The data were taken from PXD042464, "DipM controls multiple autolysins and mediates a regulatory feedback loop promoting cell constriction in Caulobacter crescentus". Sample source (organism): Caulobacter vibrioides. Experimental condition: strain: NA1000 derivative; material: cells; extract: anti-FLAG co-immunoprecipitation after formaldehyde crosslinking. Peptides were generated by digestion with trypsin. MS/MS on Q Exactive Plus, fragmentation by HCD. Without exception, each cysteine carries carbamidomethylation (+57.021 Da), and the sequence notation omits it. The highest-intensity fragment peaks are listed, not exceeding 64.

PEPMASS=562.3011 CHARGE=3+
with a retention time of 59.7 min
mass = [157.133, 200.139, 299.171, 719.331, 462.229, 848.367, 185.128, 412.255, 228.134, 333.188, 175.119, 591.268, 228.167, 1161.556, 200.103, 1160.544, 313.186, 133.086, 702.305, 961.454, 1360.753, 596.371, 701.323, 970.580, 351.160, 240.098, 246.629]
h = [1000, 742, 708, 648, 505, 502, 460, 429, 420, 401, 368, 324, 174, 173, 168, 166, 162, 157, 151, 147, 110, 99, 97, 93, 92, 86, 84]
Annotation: {"y1": 175.119, "y3": 333.188, "y4": 462.229, "y5": 591.268, "y6": 719.331, "y7": 848.367, "y8": 961.454, "y10": 1160.544, "b2": 185.128, "b3": 299.171, "b4": 412.255, "b6": 596.371, "y6-18": 701.323, "y6-17": 702.305, "y6-18^2+": 351.160, "a2": 157.133, "int. AQ": 200.103, "int. IN-28": 200.139, "int. IN": 228.134, "int. IAQ": 313.186, "y10 iso1": 1161.556}
Possible identities:
1. AINIIAQLEQEESAR [0.99]
PTMs: none; Calculated mass: 1683.8792 Da; Backbone bonds with an ion: 12 of 14; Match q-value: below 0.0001; Organism: Caulobacter vibrioides; Stretches of unproven order: A1-I2, S13-A14